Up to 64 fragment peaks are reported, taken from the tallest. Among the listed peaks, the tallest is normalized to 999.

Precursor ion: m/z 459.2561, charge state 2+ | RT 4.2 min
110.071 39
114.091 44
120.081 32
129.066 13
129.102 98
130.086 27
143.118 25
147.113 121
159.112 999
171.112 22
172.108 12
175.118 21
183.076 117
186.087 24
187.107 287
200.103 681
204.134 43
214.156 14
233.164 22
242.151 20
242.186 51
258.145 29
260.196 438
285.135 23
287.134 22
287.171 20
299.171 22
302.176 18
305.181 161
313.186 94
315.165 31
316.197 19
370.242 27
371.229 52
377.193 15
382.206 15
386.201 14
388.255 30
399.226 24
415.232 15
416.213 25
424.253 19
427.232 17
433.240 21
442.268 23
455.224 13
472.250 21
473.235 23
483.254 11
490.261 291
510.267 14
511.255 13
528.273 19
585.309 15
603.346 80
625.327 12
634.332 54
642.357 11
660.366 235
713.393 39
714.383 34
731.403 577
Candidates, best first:
#1 SVAGIGQTGK, 99%
Mods: none
Calculated mass: 916.4978 Da
Precursor mass error: -0.2 ppm
Backbone bonds with an ion: 8 of 9
Neutral mass: 916.498 Da
Order not fixed by the main ion series: S1-V2
Assigned peaks:
147.113,y1
204.134,y2
305.181,y3
433.240,y4
490.261,y5
603.346,y6
302.176,y6^2
660.366,y7
731.403,y8
187.107,b2
258.145,b3
315.165,b4
714.383,b8
129.102,y1-H2O
130.086,y1-NH3
287.171,y3-H2O
415.232,y4-H2O
416.213,y4-NH3
472.250,y5-H2O
473.235,y5-NH3
642.357,y7-H2O
713.393,y8-H2O
159.112,a2
129.066,int AG
143.118,int VA-CO
171.112,int VA
186.087,int GQ
242.151,int AGI
287.134,int GQT
299.171,int IGQ

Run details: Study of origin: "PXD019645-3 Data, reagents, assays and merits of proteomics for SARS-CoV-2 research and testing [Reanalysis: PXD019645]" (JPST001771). Experimental condition: material: cells. Proteins were cut into peptides with trypsin. Analysis was carried out on Orbitrap Fusion Lumos.